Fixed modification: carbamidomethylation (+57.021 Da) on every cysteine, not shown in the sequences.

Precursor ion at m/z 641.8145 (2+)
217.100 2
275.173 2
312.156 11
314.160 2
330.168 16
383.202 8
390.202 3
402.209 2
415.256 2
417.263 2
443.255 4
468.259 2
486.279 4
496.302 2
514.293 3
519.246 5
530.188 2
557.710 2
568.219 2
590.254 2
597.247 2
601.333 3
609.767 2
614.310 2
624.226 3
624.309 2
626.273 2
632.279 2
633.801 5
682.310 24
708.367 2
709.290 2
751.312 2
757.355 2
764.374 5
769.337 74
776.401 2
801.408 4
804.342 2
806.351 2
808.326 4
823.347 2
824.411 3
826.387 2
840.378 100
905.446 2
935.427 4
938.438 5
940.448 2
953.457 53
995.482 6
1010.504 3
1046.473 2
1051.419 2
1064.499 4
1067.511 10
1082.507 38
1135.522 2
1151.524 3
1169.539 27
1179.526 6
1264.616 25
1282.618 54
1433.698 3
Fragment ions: 275.173 = y2 | 390.202 = y3 | 519.246 = y4 | 682.310 = y5 | 769.337 = y6 | 840.378 = y7 | 953.457 = y8 | 1082.507 = y9 | 1169.539 = y10 | 330.168 = b3 | 443.255 = b4 | 514.293 = b5 | 601.333 = b6 | 764.374 = b7 | 823.347 = y7-NH3 | 1064.499 = y9-H2O | 1151.524 = y10-H2O | 312.156 = b3-H2O | 415.256 = a4 | 1282.618 = parent
Assignment: LSEIASYEDQK
Match probability: 0.99
Other candidates: none found
Formula: C55H87N13O22
Calculated mass: 1281.6089 Da
Intensity explained: 75%
Bond coverage: 9 of 10
Observed mass: 1281.614 Da
Residues the ladder does not order: Q10-K11

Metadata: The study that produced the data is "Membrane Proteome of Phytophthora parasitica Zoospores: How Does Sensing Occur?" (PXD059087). In terms of species, the sample is from Phytophthora nicotianae. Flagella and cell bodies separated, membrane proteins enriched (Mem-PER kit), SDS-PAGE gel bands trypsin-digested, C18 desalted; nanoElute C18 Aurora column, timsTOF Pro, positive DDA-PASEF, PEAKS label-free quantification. Recorded for this sample: material: zoospore flagella membrane fraction; time: zoospore stage; medium: V8 liquid medium, then 2% water agar for 7 days, zoospores released in water; extract: membrane-enriched (Mem-PER), SDS-PAGE gel band in-gel tryptic digest. The protein sample was treated with trypsin for digestion. MS/MS acquired on timsTOF Pro.